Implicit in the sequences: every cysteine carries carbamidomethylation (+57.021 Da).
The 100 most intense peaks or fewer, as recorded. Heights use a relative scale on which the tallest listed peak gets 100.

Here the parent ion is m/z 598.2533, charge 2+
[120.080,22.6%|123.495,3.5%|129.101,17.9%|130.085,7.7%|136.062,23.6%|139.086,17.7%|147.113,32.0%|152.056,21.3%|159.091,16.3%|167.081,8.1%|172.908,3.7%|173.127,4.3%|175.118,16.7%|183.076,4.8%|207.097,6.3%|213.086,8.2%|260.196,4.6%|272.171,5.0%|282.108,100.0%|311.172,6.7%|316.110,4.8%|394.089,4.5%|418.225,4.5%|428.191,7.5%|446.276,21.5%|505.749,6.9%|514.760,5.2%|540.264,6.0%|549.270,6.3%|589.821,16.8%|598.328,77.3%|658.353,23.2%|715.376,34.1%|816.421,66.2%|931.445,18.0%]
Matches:
  S[+79.9663]PDTGPDWLK (99%)
Mods: phosphorylation on S1
Precursor mass error: -3.2 ppm
Intensity explained: 59%
Bonds covered: 8 of 9
Source protein: Histone-lysine N-methyltransferase 2D (KMT2D, O14686)
Taxon: Homo sapiens
Measured neutral mass: 1194.492 Da
Identified fragments:
  147.113 y1
  260.196 y2
  446.276 y3
  658.353 y5
  715.376 y6
  816.421 y7
  931.445 y8
  514.760 y9 2+
  129.101 y1-H2O
  130.085 y1-NH3
  505.749 y9-H2O 2+
  167.081 b2-H3PO4
  282.108 b3-H3PO4
  549.270 parent-H3PO4 2+
  213.086 PD internal
  159.091 imm W

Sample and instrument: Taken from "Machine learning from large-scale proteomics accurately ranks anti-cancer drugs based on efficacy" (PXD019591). organism=Homo sapiens. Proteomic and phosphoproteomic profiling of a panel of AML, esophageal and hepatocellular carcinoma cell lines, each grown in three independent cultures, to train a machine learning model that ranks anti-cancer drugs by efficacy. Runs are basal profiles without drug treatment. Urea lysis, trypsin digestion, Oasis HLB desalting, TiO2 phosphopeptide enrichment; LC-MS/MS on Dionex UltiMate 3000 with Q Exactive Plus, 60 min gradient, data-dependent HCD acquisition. Sample details: material: cancer cell line. Protease for the digest: trypsin. The peptides were measured on Q Exactive Plus.